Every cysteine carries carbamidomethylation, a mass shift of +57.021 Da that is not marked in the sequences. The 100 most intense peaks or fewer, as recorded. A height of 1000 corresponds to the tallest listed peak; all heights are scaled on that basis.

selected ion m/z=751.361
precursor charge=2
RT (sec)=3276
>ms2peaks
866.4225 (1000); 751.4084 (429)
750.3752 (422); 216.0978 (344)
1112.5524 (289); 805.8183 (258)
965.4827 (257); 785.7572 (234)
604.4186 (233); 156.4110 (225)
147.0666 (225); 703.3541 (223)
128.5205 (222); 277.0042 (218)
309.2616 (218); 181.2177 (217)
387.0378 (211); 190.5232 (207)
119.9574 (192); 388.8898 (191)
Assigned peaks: {"703.35": "y7", "866.42": "y8", "965.48": "y9", "1112.55": "y10"}
Top hit: SSSQFVYSTVDGPK 90%
Formula: C66H100N16O24 | Theoretical neutral mass: 1500.7096 Da | Cleavages seen: 4 of 13 | Source protein: Plakophilin 1b (PKP1, A0A671YUV4) | Position in protein: 233-246 | Organism: Sparus aurata | Order not shown by the fragments: S1-Q4, S8-K14

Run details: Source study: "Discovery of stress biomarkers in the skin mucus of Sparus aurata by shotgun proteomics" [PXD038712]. This one is from Sparus aurata. Conditions of this sample: material: skin mucus; treatment: hypoxia. The protease used was trypsin. For these measurements the instrument was Q Exactive.